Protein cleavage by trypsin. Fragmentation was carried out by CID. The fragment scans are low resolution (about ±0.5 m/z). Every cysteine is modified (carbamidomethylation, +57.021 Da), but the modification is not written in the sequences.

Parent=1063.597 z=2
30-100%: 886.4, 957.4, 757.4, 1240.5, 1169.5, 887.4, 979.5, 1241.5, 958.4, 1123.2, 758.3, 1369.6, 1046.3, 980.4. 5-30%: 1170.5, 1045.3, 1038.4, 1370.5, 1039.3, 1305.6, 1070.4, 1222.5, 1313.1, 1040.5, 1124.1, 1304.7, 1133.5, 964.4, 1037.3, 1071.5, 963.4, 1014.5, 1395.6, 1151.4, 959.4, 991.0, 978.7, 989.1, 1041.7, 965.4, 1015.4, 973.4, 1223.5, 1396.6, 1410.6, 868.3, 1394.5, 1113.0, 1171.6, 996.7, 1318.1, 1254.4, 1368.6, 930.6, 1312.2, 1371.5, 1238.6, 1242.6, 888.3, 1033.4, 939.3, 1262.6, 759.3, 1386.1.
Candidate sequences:
1. TAQVSASLQAVLAEPETLIGK, probability 90%
Formula: C93H160N24O32 | Share of listed intensity explained: 33% | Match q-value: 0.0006 | Neutral mass: 2125.179 Da | Stretches of unproven order: T1-L8, Q9-V11, L12-E14, P15-K21
Identified fragments: [(757.4, "y7"), (1070.4, "y10"), (1368.6, "y13"), (1369.6, "b14"), (1038.4, "b11-H2O"), (868.3, "b9-H2O or y8-H2O"), (886.4, "y8 or b9"), (939.3, "b10-H2O or y9-H2O"), (957.4, "y9 or b10"), (1169.5, "y11 or b12"), (1240.5, "y12 or b13"), (1071.5, "y10 isotope"), (1370.5, "b14 isotope")]